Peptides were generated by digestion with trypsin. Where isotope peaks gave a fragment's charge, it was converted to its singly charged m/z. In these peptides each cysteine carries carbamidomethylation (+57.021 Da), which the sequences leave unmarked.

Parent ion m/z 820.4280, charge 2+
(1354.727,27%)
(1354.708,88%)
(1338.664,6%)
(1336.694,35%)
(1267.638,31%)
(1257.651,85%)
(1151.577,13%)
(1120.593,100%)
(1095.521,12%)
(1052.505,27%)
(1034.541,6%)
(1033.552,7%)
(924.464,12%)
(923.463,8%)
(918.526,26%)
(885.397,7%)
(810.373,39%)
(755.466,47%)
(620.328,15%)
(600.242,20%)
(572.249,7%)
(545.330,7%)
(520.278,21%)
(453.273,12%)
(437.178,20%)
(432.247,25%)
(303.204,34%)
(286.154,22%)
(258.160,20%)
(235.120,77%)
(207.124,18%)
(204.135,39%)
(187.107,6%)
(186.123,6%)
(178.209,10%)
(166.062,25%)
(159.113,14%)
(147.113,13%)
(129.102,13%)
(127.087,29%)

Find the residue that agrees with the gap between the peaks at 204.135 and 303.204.
The gap amounts to 99.069; the matching residue is valine (V) at residue mass 99.068.

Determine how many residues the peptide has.
14 amino acid residues.

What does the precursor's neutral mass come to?
1638.841 Da, found by subtracting 1.00728 from the m/z and multiplying the difference by 2.

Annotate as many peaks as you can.
mz,ion
129.102,y1-H2O
147.113,y1
186.123,y2-H2O
187.107,y2-NH3
204.135,y2
207.124,internal-PH-CO
235.120,internal-PH
258.160,a2
286.154,b2
303.204,y3
432.247,y4
437.178,internal-PHSD
453.273,internal-PLIE
545.330,y5
600.242,internal-PHSDY
620.328,y11-H2O^2+
755.466,y7
885.397,b7
918.526,y8
1033.552,y9
1095.521,b9
1120.593,y10
1257.651,y11
1336.694,y12-H2O
1354.708,y12

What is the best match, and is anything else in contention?
VWPHSDYPLIEVGK
Match probability: 99%

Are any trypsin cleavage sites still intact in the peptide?
Count: 0.

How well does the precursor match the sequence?
theoretical_mz=820.4276; error=+0.5 ppm.

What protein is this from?
Catalase (LOC113495760, A0A7E5VQN8, Trichoplusia ni), residues 300 to 313.